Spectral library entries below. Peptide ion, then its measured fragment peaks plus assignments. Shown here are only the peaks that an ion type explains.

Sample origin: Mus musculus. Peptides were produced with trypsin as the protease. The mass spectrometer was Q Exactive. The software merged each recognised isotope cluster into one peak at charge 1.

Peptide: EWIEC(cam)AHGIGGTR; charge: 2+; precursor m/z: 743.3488
110.072 52 imm. H
159.077 12 int(GT)
175.120 26 y1+
243.135 14 int(IE)
288.134 100 a2+
298.120 43 b2-H2O+
316.131 31 b2+
560.315 63 y6+
697.370 18 y7+
768.405 39 y8+
928.430 20 y9+
Probability correct: 0.99